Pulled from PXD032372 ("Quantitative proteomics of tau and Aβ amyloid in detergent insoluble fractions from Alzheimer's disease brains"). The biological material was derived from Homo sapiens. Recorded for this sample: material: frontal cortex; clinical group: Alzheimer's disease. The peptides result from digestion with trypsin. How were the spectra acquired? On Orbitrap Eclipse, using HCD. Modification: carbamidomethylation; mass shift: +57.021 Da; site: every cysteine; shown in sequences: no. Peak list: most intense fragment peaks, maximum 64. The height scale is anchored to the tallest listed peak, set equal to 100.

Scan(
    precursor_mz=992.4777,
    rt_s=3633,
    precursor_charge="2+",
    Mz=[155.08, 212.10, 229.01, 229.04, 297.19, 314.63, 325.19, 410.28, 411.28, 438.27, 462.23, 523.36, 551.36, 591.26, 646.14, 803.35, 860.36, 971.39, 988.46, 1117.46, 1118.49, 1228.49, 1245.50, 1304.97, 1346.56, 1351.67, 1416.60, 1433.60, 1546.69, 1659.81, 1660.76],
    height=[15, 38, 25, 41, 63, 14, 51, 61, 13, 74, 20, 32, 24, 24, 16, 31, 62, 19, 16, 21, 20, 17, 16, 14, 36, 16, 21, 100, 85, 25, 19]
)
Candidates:
1. GPGLIISTQEQGPDEGEEK [99%]
Molecular formula: C83H134N22O34 | Monoisotopic mass: 1982.9433 Da | Error: -1.2 ppm | Intensity explained: 79% | Bond coverage: 12 of 18 | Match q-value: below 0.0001 | Source protein: Amyloid beta precursor protein binding family B member 1 (APBB1, O00213) | Location: 134-152 | Species: Homo sapiens | Observed mass: 1982.941 Da | Order taken from the database: G1-P2, E10-Q11, P13-D14, G16-K19
Annotated peaks:
mz,ion
155.08,b2
212.10,b3
297.19,a4
325.19,b4
410.28,a5
438.27,b5
462.23,y4
523.36,a6
551.36,b6
591.26,y5
803.35,y7
860.36,y8
971.39,y9-NH3
1117.46,y10
1228.49,y11-NH3
1245.50,y11
1346.56,y12
1416.60,y13-NH3
1433.60,y13
1546.69,y14